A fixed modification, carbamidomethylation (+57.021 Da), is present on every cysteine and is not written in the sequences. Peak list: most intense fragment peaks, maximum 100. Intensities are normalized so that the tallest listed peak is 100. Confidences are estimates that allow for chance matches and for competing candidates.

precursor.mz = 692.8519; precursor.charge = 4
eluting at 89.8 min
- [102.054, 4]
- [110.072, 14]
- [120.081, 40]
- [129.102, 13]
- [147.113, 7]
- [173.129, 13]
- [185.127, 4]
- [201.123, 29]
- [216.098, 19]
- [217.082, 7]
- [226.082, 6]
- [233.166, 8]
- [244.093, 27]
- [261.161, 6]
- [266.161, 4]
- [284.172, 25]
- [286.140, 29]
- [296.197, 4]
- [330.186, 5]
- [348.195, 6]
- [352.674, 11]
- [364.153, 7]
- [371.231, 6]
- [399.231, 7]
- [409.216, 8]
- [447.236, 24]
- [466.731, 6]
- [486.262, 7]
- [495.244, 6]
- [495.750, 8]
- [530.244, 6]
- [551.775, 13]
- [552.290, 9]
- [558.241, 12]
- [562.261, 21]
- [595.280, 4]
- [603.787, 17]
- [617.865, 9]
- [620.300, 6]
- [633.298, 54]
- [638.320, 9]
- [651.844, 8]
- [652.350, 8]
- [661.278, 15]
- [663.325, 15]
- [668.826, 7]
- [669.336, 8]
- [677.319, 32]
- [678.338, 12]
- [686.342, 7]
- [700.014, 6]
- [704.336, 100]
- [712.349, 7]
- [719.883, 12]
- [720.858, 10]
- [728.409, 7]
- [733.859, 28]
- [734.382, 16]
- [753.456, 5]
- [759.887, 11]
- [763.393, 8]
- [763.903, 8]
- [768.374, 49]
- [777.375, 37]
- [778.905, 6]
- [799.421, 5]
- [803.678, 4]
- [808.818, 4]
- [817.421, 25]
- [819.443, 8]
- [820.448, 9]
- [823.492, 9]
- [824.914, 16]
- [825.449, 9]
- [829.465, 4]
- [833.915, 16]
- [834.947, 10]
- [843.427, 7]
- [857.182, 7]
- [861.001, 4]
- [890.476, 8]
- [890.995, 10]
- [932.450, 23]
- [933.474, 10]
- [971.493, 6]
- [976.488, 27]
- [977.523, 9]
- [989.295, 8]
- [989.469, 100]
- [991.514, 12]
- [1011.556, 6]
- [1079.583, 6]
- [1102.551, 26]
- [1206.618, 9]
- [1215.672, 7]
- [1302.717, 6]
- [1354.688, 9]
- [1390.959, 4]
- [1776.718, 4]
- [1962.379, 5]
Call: NEDKKIDFSEFLSLLGDIAADYHK
Probability: 99%
Modified residues: none
Calculated monoisotopic mass: 2767.3705 Da
Precursor error: +2.9 ppm
Backbone bonds with an ion: 17 of 23
Source protein: Protein S100-A7A (S100A7A, Q86SG5)
Residues: 65-88
Neutral mass: 2767.378 Da
What each peak is:
mz,ion
102.054,imm(E)
110.072,imm(H)
120.081,imm(F)
129.102,y1-H2O
147.113,y1
173.129,internal-LS-CO
185.127,internal-IA
201.123,internal-LS
216.098,a2
217.082,internal-SE
226.082,b2-H2O
233.166,internal-FL-CO
244.093,b2
261.161,internal-FL
266.161,y2-H2O
284.172,y2
286.140,internal-LGD
348.195,internal-FLS
352.674,y6++
364.153,internal-FSE
371.231,internal-SLLG
409.216,y7++
447.236,y3
466.731,y8++
495.244,y9++
495.750,b8++
551.775,y10++
562.261,y4
595.280,b10-NH3++
603.787,b10++
633.298,y5
651.844,y12++
652.350,y12++ isotope
677.319,b11++
704.336,y6
733.859,b12++
768.374,b13-H2O++
777.375,b13++
799.421,y7-H2O
817.421,y7
824.914,b14-H2O++
833.915,b14++
843.427,b7
890.476,b15++
932.450,y8
976.488,b17++
989.469,y9
1102.551,y10

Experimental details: Sample from Homo sapiens. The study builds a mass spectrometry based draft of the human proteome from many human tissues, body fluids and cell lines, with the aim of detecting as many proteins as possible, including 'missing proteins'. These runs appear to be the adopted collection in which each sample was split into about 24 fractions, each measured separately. Proteins were subjected to digestion with trypsin. Peptide fragmentation: HCD.